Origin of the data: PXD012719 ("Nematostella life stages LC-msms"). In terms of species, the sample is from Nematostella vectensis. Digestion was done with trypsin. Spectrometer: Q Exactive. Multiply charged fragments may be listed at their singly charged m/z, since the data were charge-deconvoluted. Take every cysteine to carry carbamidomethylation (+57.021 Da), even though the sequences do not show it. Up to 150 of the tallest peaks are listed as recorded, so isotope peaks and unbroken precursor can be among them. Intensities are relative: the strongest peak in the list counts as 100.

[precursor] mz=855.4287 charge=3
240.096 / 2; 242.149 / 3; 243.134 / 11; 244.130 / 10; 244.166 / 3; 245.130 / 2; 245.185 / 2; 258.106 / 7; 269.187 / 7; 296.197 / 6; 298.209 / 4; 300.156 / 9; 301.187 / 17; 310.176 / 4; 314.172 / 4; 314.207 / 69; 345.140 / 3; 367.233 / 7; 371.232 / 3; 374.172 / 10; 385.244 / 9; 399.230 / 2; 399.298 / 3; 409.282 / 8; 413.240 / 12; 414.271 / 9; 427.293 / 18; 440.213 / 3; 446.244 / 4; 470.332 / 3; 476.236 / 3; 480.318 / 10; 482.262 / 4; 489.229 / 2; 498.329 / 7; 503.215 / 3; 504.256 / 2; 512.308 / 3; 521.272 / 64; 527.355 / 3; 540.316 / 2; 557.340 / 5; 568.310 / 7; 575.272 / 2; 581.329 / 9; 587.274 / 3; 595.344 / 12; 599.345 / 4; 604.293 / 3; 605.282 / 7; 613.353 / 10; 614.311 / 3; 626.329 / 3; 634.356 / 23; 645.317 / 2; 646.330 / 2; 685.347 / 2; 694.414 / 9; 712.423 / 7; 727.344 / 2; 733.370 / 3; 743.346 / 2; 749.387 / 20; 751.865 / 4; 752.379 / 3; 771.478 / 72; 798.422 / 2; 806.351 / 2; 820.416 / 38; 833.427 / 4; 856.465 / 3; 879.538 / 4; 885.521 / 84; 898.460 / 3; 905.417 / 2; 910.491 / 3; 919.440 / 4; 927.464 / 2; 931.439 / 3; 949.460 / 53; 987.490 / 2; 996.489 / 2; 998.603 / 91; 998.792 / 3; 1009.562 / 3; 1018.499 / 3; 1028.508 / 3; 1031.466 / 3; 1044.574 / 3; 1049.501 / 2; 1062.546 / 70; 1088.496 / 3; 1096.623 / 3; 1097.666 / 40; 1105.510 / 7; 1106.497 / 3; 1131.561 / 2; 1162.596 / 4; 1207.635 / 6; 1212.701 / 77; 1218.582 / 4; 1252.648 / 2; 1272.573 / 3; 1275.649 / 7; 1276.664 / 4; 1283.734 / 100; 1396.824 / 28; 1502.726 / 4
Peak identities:
  310.176 y2 +YK
  521.272 y4 +PN
  634.356 y5 +L
  749.387 y6 +D
  820.416 y7 +A
  949.460 y8 +E
  1062.546 y9 +L
  1275.649 y11 +NV
  476.236 b5
  605.282 b6 +E
  806.351 b8 +SN
  919.440 b9 +L
  1105.510 b11 +EG
  1218.582 b12 +L
  1502.726 b15 +ANV
  931.439 y8-18
  258.106 b3-18
  345.140 b4-18
  587.274 b6-18
  1031.466 b10-17
  1272.573 b13-17
  242.149 internal-GLA
  300.156 internal-LEG
  314.172 internal-LEA
  413.240 internal-LEGL
  440.213 internal-DLPN
Proposed sequence: STSSLESNLEGLANVLEADLPNYK - near certain
Modifications: none
Monoisotopic mass: 2563.2653 Da
Precursor error: -0.4 ppm
Share of listed intensity explained: 29%
Bonds covered: 14 of 23
Protein match: Nuclear cap-binding protein subunit 1 (NEMVEDRAFT_v1g193215, A7ST09)
Residues: 43-66
Organism: Nematostella vectensis
Precursor neutral mass: 2563.264 Da
Order taken from the database: S1-L5, S7-N8, E10-G11, N14-V15, P21-N22, Y23-K24